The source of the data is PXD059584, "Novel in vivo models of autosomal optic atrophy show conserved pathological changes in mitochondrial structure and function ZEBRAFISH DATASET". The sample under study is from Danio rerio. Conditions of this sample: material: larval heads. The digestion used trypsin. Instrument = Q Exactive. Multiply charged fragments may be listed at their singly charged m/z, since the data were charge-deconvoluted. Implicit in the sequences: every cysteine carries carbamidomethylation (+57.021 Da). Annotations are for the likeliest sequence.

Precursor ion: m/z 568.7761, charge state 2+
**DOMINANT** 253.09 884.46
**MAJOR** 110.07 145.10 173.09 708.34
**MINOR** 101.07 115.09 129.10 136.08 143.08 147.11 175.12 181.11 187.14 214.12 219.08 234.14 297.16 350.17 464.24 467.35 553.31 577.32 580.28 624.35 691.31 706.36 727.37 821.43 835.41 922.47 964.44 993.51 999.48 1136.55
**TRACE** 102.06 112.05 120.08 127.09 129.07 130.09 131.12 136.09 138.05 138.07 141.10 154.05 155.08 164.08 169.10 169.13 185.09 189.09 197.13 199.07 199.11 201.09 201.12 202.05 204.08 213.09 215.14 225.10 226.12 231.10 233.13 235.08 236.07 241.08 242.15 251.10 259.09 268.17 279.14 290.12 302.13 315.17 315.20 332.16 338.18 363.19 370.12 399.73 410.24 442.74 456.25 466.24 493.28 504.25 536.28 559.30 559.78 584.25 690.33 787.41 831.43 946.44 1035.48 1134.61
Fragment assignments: {"y(1)": 175.12, "y(4)": 456.25, "y(5)": 553.31, "y(6)": 624.35, "y(7)": 787.41, "y(8)": 884.46, "y(8) 2+": 442.74, "y(9)": 999.48, "b(2)": 253.09, "b(5)": 584.25, "y(5)-NH3": 536.28, "b(2)-H2O": 235.08, "a(2)": 225.10, "p-H2O 2+": 559.78, "p": 1136.55, "internal PYA": 332.16, "Imm-H": 110.07, "Imm-Y": 136.08}
First choice: HDPYAPPSPR 0.99
Calculated mass: 1135.5411 Da | Error: -3.0 ppm | Source protein: RNA-binding protein 14 (zgc:77262, Q6P0G2) | Position in protein: 220-229 | Order not shown by the fragments: P7-P9